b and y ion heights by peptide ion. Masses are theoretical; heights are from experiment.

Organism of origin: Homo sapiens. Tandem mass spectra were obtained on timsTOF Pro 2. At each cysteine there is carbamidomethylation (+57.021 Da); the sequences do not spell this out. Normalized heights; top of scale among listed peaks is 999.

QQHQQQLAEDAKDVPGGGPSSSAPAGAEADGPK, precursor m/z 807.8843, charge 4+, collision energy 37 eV
301.187 646 y3
446.225 778 b7++
456.725 778 y10++
481.744 622 b8++
546.265 754 b9++
616.294 580 y6
744.352 293 y8
778.359 628 b6
810.392 933 b14++
815.389 371 y9
912.424 903 y21++
912.442 999 y10
915.940 539 b17++
944.451 759 b18++
983.479 443 y11
1070.511 544 y12
1157.543 197 y13
1159.044 993 b23++
1244.575 347 y14
1371.639 383 b28++

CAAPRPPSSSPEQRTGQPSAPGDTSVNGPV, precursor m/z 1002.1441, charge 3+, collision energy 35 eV
215.139 477 y2
386.203 896 y4
485.272 329 y5
673.352 638 y7
788.378 483 y8
840.400 509 b16++
904.429 696 b17++
942.453 509 y10
996.471 702 b19++
997.482 438 y20++
1031.990 999 b20++
1109.027 690 b22++
1197.575 380 y13
1260.580 425 b25++
1367.136 464 b27++
1395.647 303 b28++

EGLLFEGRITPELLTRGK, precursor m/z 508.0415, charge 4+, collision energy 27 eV
300.155 347 b3
344.229 422 y6++
360.235 638 y3
457.277 798 y8++
461.283 600 y4
574.367 999 y5
670.904 375 y12++
687.451 703 y6
689.350 356 b6
735.425 422 y13++
808.960 431 y14++
816.494 286 y7
865.502 525 y15++
902.473 310 b8
913.547 230 y8
1015.557 202 b9
1213.658 150 b11

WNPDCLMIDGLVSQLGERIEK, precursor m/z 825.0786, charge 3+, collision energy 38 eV
301.130 612 b2
530.293 909 y9++
579.828 780 y10++
664.880 864 y12++
722.394 494 y13++
731.405 359 y6
778.936 365 y14++
786.324 460 b6
844.456 567 y15++
844.489 443 y7
900.998 612 y16++
917.364 752 b7
981.013 303 y17++
1038.527 567 y18++
1059.579 281 y9
1087.053 999 y19++
1144.075 539 y20++
1158.648 517 y10
1164.062 157 b20++
1328.753 62 y12
1443.780 550 y13

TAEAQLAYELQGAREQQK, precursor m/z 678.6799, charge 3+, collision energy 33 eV
302.135 460 b3
408.720 564 y7++
529.291 323 y9++
593.812 551 y10++
614.314 323 b6
675.344 344 y11++
710.863 713 y12++
767.405 618 y13++
816.432 469 y7
831.434 676 y14++
866.952 999 y15++
931.474 792 y16++
944.491 162 y8
966.992 87 y17++
1186.617 178 y10
1349.681 352 y11

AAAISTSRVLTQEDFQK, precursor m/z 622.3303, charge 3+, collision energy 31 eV
327.203 604 b4
414.235 531 b5
422.240 68 y3
537.267 305 y4
675.854 553 y11++
726.378 751 y12++
758.416 604 b8
769.894 999 y13++
794.368 451 y6
826.436 700 y14++
857.484 135 b9
861.955 372 y15++
895.416 564 y7
1008.500 141 y8
1071.616 356 b11